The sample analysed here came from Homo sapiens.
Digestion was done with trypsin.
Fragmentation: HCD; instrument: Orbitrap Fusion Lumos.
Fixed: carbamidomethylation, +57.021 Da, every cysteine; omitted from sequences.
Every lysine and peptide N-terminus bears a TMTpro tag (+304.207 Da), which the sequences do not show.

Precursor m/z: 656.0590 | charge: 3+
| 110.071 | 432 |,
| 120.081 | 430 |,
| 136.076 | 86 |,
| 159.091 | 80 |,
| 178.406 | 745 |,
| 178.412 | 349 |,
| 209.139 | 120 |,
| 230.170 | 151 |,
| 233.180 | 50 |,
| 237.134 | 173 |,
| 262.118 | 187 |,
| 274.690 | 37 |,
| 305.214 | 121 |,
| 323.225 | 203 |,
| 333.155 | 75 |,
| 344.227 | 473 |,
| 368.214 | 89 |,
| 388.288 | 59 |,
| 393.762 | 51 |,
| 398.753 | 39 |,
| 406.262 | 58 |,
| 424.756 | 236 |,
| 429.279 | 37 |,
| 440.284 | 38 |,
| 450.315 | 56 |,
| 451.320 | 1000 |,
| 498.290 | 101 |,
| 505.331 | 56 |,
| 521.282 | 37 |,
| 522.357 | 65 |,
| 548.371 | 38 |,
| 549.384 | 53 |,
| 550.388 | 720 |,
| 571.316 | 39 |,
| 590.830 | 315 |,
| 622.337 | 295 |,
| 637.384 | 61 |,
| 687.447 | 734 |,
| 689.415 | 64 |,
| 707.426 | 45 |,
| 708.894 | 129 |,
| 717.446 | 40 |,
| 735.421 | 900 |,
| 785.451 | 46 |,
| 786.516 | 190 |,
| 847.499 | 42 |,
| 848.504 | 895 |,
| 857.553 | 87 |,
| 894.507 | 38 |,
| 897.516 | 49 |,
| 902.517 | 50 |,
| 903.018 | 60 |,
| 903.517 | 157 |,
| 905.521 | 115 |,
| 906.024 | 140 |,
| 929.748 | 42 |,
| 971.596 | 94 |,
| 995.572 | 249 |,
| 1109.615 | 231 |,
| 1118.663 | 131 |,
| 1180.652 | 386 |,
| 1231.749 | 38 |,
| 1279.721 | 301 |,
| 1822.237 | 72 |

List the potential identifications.
- TSELIFNAVHVK - 99%

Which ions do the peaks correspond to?
| m/z | ion |
|---|---|
| 110.071 | H immonium |
| 120.081 | F immonium |
| 209.139 | int VH-CO |
| 237.134 | int VH |
| 262.118 | int FN |
| 305.214 | cleaved tag |
| 333.155 | int FNA |
| 344.227 | y3++ |
| 393.762 | y4++ |
| 406.262 | b1 |
| 429.279 | y5++ |
| 451.320 | y1 |
| 550.388 | y2 |
| 622.337 | b3 |
| 687.447 | y3 |
| 707.426 | a4 |
| 708.894 | b10++ |
| 735.421 | b4 |
| 786.516 | y4 |
| 848.504 | b5 |
| 857.553 | y5 |
| 971.596 | y6 |
| 995.572 | b6 |
| 1109.615 | b7 |
| 1118.663 | y7 |
| 1180.652 | b8 |
| 1231.749 | y8 |
| 1279.721 | b9 |

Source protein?
Mucosa-associated lymphoid tissue lymphoma translocation protein 1 (MALT1, Q9UDY8), residues 172 to 183.

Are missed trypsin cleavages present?
None present.